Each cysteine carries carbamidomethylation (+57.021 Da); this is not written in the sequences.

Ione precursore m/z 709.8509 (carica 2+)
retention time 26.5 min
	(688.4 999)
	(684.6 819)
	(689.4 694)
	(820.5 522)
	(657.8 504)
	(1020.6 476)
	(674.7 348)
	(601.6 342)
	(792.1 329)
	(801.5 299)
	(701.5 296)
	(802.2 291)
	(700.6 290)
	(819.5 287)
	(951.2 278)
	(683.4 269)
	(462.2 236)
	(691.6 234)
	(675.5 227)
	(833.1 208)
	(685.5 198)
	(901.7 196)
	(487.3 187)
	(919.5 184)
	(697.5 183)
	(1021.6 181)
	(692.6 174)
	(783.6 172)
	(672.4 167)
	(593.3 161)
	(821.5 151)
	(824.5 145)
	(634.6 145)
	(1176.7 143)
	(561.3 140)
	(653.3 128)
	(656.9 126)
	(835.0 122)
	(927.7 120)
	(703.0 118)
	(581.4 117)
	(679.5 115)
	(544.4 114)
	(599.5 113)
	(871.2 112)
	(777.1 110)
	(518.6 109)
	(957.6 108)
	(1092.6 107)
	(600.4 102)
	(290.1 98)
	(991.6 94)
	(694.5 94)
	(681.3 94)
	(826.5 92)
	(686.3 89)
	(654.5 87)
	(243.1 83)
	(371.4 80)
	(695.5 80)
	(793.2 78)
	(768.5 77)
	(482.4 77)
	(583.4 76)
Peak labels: 290.1 = y2 +DR, 462.2 = y4 +GD, 561.3 = y5 +V, 689.4 = y6 +Q, 820.5 = y7 +M, 919.5 = y8 +V, 1020.6 = y9 +T, 1176.7 = y11 +GV, 243.1 = b2 +IE, 599.5 = b6, 957.6 = b9 +MQV, 672.4 = y6-NH3, 482.4 = b5-H2O, 581.4 = b6-H2O, 371.4 = a4, 821.5 = y7 13C, 1021.6 = y9 13C
Candidate sequences:
  IEGVTVMQVGDDR | 99%
Modified residues: none
Formula: C58H99N17O22S
Theoretical neutral mass: 1417.6871 Da
Error: +0.1 ppm
Explained intensity: 27%
Cleavages seen: 8 of 12
Precursor neutral mass: 1417.687 Da
Order not fixed by the main ion series: I1-E2, G3-V4, G10-D11, D12-R13

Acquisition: Derived from Eubacterium limosum. The sample: strain: ATCC 8486; material: cells; medium: defined medium with 50 mM proline betaine; treatment: growth substrate proline betaine. Cleaved with trypsin. Recorded on Orbitrap Fusion. Low-resolution MS/MS; allow 0.5 m/z on fragment masses.